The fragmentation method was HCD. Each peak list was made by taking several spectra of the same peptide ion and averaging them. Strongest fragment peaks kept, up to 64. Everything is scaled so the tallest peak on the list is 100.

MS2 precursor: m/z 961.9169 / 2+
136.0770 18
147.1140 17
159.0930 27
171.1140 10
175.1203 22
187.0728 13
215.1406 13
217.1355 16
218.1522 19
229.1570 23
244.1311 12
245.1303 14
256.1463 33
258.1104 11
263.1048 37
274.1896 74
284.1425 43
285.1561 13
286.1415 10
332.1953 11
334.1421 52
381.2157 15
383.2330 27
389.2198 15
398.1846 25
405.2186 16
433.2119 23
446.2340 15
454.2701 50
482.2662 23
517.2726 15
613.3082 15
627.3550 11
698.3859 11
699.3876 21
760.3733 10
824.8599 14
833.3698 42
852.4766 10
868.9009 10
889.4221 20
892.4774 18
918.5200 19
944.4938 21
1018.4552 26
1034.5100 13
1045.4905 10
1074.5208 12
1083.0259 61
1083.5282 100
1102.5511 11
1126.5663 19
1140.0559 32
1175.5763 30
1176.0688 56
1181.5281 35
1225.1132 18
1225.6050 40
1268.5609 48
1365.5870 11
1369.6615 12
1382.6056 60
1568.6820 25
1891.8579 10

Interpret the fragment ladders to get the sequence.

For precursor m/z 961.9169 and charge 2+: neutral mass 1921.819 Da.

Start at 19.018 (water plus a proton) and follow the y series from the C-terminus:
y1 147.1140: +128.0962 = K
y2 218.1522: +71.0382 = A
y3 381.2157: +163.0635 = Y
y4 482.2662: +101.0505 = T
y5 613.3082: +131.0420 = M
y6 760.3733: +147.0651 = F
y7 889.4221: +129.0488 = E
y8 1018.4552: +129.0331 = E
y9 1181.5281: +163.0729 = Y
y10 1268.5609: +87.0328 = S
y11 1382.6056: +114.0447 = N
y12 1568.6820: +186.0764 = W
From: last y ion; to: whole peptide (MH+); difference: 354.14 = a gap (residues unknown)

From a start of one proton (1.007), the b ions read from the N-terminal end:
b(n) 187.0728: +186.0655 = maybe W, or A + D, or E + G; order not shown
b(n) 258.1104: +71.0376 = A

Across the two ladders, b 258.1104 to the complement of y 1568.6820: 97.04 = P

The steps fix <186.0655>APWNSYEEFMTYAK, where a mass stands for residues that they leave open.

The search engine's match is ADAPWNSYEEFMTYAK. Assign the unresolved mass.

The gap of 186.0655 is AD, calculated 186.064.
Total: 1921.819 Da calculated, 1921.819 Da from the precursor.

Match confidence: very high, 99%
Assigned peaks: 147.1140 y1, 218.1522 y2, 381.2157 y3, 482.2662 y4, 613.3082 y5, 760.3733 y6, 889.4221 y7, 1018.4552 y8, 1181.5281 y9, 1268.5609 y10, 1382.6056 y11, 1568.6820 y12, 833.3698 y13 2+, 868.9009 y14 2+, 187.0728 b2, 258.1104 b3, 1365.5870 y11-NH3, 824.8599 y13-NH3 2+, 398.1846 PWN internal, 136.0770 Y immonium, 159.0930 W immonium